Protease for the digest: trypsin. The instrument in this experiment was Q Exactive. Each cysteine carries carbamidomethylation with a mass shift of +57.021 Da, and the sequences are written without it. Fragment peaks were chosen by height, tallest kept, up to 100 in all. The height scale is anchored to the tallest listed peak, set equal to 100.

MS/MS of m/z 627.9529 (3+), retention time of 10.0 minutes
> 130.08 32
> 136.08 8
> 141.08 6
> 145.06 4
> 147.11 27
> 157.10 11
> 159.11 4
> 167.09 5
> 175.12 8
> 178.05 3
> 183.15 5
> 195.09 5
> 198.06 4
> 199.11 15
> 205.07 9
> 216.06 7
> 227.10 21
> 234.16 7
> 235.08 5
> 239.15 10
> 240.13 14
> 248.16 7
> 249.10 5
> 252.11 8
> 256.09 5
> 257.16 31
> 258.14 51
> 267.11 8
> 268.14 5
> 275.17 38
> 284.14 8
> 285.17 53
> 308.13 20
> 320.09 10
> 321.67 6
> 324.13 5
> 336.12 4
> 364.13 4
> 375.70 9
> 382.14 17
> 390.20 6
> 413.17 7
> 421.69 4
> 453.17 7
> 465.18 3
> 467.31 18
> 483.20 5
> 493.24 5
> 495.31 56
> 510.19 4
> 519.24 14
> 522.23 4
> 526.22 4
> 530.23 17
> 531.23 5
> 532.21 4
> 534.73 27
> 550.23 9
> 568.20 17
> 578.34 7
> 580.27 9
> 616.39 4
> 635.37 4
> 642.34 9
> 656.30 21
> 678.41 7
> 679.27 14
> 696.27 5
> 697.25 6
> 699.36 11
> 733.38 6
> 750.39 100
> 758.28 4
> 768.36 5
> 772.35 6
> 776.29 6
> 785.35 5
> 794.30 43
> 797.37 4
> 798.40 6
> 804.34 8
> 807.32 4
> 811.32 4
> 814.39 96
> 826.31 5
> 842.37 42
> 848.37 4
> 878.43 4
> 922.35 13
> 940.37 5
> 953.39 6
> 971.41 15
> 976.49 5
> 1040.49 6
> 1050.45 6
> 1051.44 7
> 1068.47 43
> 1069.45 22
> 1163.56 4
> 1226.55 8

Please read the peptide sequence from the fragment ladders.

The precursor's neutral mass is 1880.837 Da, given m/z 627.9529 and charge 3+.

From the C-terminus, the y series, with water plus one proton (19.018) as its origin:
y2 275.17: +256.15 = a mass that would fit K + Q
y3 390.20: +115.03 = D
y4 519.24: +129.04 = E
y5 656.30: +137.06 = H
y6 785.35: +129.05 = E
y7 842.37: +57.02 = G
y8 971.41: +129.04 = E
y9 1068.47: +97.06 = P
Gap from the last y ion to MH+: 813.37 = a stretch that the mass alone does not identify

b ladder as read from the N-terminus, with a proton (1.007) as the base:
b2 285.17: +284.16 = a mass that would fit Q + R
b4 495.31: +210.14 = a mass that would fit L/I + P
b5 642.34: +147.03 = M(+15.99)
b6 699.36: +57.02 = G
b7 814.39: +115.03 = D
b9 1040.49: +226.10 = a mass that would fit E + P
b(n) 1226.55: +186.06 = a mass that would fit W, or A + D, or E + G

From these steps alone: <gap 284.16><gap 210.14>M(+15.99)GDPEGEHED<gap 256.15>.

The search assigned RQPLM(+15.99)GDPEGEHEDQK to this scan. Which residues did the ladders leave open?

284.16 = RQ (calculated 284.160)
210.14 = PL (calculated 210.137)
256.15 = QK (calculated 256.154)
Its calculated mass is 1880.832 Da, and the precursor gives 1880.837.

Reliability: 0.99
Peak assignments: 205.07: M(+15.99)G internal, 239.15: b4-H2O++, 248.16: b4++, 249.10: EH-H2O internal, 257.16: y2-H2O+, 258.14: y2-NH3+, 267.11: EH internal, 268.14: b2-NH3+, 275.17: y2+, 285.17: b2+, 320.09: M(+15.99)GD internal, 321.67: b5++, 324.13: GEH internal, 364.13: HED-H2O internal, 382.14: HED internal, 390.20: y3+, 413.17: y7-NH3++, 421.69: y7++, 453.17: EGEH internal, 467.31: a4+, 495.31: b4+, 519.24: y4+, 526.22: y9-NH3++, 530.23: PLM(+15.99)GD internal, 534.73: y9++, 550.23: PEGEH internal, 578.34: b5-CH4SO+, 635.37: b6-CH4SO+, 642.34: b5+, 656.30: y5+, 679.27: PEGEHE internal, 699.36: b6+, 750.39: b7-CH4SO+, 785.35: y6+, 797.37: b7-NH3+, 804.34: b14++, 814.39: b7+, 842.37: y7+, 953.39: y8-H2O+, 971.41: y8+, 976.49: b9-CH4SO+, 1040.49: b9+, 1050.45: y9-H2O+, 1051.44: y9-NH3+, 1068.47: y9+, 1226.55: b11+